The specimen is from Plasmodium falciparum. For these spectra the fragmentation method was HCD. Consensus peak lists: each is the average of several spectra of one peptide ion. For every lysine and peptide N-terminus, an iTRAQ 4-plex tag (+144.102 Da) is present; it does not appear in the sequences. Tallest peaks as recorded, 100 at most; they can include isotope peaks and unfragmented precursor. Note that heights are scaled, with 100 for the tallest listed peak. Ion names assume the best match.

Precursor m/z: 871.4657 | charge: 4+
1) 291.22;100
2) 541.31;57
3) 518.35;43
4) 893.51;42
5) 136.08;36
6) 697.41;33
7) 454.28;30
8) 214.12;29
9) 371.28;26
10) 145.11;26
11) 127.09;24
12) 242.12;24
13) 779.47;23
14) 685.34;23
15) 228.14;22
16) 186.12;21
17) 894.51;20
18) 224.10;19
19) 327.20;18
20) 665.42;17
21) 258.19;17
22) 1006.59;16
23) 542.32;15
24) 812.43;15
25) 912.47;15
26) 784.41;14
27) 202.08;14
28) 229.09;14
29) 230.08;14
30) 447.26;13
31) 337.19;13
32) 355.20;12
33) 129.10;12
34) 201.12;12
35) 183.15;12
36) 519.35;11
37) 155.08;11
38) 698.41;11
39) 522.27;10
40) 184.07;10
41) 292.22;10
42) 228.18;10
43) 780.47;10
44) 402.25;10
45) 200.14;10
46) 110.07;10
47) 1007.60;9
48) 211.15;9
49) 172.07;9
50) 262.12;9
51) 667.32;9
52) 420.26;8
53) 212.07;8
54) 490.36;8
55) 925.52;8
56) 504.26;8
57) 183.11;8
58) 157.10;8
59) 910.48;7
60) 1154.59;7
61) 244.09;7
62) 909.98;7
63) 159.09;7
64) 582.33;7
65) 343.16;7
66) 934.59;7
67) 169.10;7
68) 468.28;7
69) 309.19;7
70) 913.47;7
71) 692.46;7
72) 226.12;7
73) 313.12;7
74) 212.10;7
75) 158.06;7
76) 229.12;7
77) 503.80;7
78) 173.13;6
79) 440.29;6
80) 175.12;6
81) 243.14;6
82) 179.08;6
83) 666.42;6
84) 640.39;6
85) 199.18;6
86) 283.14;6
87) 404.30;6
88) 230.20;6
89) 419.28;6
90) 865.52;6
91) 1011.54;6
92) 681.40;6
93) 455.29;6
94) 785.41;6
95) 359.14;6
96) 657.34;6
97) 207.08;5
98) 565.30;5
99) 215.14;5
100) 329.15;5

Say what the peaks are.
* 291.22 = y1
* 454.28 = y2
* 541.31 = y3
* 640.39 = y4
* 697.41 = y5
* 812.43 = y6
* 925.52 = y7
* 1154.59 = y9
* 258.19 = b1
* 371.28 = b2
* 518.35 = b3
* 665.42 = b4
* 779.47 = b5
* 893.51 = b6
* 1006.59 = b7
* 230.20 = a1
* 490.36 = a3
* 865.52 = a6
* 224.10 = int PGS-H2O
* 242.12 = int PGS
* 327.20 = int NLV
* 329.15 = int VND
* 343.16 = int NDL
* 355.20 = int PGSI
* 440.29 = int ILNV
* 468.28 = int PGSIL
* 522.27 = int IFFN
* 582.33 = int PGSILN
* 136.08 = imm Y
* 145.11 = intact tag
* 292.22 = y1 13C
* 455.29 = y2 13C
* 519.35 = b3 13C
* 542.32 = y3 13C
* 666.42 = b4 13C
* 698.41 = y5 13C
* 780.47 = b5 13C
* 894.51 = b6 13C
* 1007.60 = b7 13C

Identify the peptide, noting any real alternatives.
IIFFNNLVNVNSEPGSILNVNDLDGVSYK
Probability: 0.99
Next best: nothing close

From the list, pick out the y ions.
y1, y2, y3, y4, y5, y6, y7 and y9.

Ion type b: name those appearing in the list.
b1, b2, b3, b4, b5, b6 and b7.

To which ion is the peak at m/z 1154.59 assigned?
m/z 1154.59 is due to y9, that is, the last 9 residues (NDLDGVSYK), charge 1+.